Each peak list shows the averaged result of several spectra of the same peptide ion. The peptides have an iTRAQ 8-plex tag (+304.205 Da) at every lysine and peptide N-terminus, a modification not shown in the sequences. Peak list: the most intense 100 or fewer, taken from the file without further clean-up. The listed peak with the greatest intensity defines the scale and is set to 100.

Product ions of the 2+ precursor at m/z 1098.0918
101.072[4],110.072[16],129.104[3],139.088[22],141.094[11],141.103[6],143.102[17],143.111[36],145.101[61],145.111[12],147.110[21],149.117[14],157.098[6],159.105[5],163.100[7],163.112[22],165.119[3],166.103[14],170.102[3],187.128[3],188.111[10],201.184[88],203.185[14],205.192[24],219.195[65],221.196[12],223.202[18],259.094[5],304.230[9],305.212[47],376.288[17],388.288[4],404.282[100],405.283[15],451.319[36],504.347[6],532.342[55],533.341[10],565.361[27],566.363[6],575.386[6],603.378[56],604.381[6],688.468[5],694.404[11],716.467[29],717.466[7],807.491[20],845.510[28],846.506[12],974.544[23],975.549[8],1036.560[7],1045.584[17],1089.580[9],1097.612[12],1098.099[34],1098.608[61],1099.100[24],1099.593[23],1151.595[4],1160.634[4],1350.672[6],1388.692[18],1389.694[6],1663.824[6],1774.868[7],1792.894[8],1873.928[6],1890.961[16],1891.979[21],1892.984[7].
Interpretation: VQALEEANNDLENK 0.99
Mods: only the fixed ones | Elemental formula: C79[13C]14H155N25[15N]2O33 | Calculated monoisotopic mass: 2194.1691 Da | Order not shown by the fragments: N9-D10
Fragment assignments: immonium Q (101.072); int(EE) (259.094); cleaved tag (305.212); a1 (376.288); b1 (404.282); b1 M+1 (405.283); y1 (451.319); a2 (504.347); b2 (532.342); b2 M+1 (533.341); y2 (565.361); y2 M+1 (566.363); a3 (575.386); b3 (603.378); b3 M+1 (604.381); a4 (688.468); y3 (694.404); b4 (716.467); b4 M+1 (717.466); y4 (807.491); b5 (845.510); b5 M+1 (846.506); b6 (974.544); b6 M+1 (975.549); y6 (1036.560); b7 (1045.584); parent-NH3++ (1089.580); parent++ (1098.099); parent++ M+1 (1098.608); parent++ M+2 (1099.100); parent++ M+3 (1099.593); y9 (1350.672); b10 (1388.692); b10 M+1 (1389.694); y13-NH3 (1774.868)

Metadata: The sample was prepared from Escherichia coli. Method used for fragmentation: HCD.